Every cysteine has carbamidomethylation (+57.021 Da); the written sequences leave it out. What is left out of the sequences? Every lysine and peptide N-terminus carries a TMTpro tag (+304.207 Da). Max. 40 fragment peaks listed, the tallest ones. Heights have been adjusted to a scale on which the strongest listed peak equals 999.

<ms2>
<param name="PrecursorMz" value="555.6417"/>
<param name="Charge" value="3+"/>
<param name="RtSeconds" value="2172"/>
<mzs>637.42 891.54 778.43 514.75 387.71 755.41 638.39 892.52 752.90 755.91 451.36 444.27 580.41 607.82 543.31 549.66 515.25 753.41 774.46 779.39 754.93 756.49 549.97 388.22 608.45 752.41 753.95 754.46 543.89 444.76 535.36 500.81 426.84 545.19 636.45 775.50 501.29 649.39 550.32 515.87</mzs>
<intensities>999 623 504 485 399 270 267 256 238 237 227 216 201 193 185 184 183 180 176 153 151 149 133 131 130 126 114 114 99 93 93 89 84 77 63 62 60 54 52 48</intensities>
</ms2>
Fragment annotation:
  451.36 y1
  580.41 y2
  637.42 y3
  774.46 y4
  387.71 y4++
  444.27 y5++
  535.36 b2
  649.39 b3
  778.43 b4
  891.54 b5
  514.75 b6++
  543.31 b7++
  607.82 b8++
  549.66 p-H2O+++
  638.39 y3 iso1
  775.50 y4 iso1
  779.39 b4 iso1
  892.52 b5 iso1
Putative peptide: TENELHGEK
Confidence: 99%
Modifications: only the fixed ones
Calculated monoisotopic mass: 1663.9026 Da
Error: +0.4 ppm
Bonds covered: 7 of 8
Precursor neutral mass: 1663.903 Da
Order not fixed by the main ion series: T1-E2

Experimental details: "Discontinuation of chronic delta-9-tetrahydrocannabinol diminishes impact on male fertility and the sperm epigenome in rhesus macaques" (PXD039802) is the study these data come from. Organism of origin: Macaca mulatta. Adult male rhesus macaques consumed daily THC edibles with stepwise dose increases, then stopped THC; each animal served as its own control. Seminal fluid was sampled before THC, at moderate and heavy THC doses, and after discontinuation, and compared by TMT quantitative proteomics. Proteins were digested with trypsin. Instrument for these spectra: Orbitrap Fusion. Expect fragment mass errors of up to 0.5 m/z.